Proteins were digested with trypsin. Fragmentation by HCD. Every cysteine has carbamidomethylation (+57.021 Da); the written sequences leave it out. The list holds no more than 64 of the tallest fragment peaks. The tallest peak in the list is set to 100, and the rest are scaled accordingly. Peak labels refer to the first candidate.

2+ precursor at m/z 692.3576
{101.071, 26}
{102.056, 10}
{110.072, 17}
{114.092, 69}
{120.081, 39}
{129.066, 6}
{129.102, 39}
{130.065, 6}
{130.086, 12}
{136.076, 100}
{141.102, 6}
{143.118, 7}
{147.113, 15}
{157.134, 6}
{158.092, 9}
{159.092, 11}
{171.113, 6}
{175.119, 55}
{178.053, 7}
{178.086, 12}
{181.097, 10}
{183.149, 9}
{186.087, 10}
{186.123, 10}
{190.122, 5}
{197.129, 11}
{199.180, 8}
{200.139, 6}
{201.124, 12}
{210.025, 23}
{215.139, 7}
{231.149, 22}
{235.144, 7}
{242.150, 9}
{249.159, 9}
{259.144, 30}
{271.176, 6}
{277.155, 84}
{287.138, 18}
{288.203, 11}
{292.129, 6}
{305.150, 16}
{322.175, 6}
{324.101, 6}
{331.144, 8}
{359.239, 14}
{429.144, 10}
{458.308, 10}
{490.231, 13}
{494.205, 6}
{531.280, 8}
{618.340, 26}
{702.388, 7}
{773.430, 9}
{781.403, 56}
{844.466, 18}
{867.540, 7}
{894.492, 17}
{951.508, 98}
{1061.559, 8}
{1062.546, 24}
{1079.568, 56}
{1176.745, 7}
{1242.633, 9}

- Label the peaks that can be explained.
  immonium Q	101.07
a(1)	114.09
immonium Y	136.08
int(GL-CO)	143.12
y(1)-NH3	158.09
int(GL)	171.11
y(1)	175.12
int(QG)	186.09
y(2)-NH3	271.18
a(2)	277.16
b(2)-H2O	287.14
y(2)	288.20
int(YQ)	292.13
b(2)	305.15
int(YC)	324.10
int(CVA)	331.14
y(3)	359.24
y(4)	458.31
b(4)	490.23
int(GLYC)	494.21
y(5)	618.34
y(6)	781.40
y(7)	894.49
y(8)	951.51
y(9)-NH3	1062.55
y(9)	1079.57
y(10)	1242.63

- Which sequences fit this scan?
  [Acetyl]-VYQGLYCVAIR
Confidence in the match: 99%

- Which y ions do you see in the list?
  y1, y2, y3, y4, y5, y6, y7, y8, y9 and y10.

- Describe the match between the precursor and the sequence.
  Referenced to the computed m/z of 692.3581, the error is -0.7 ppm.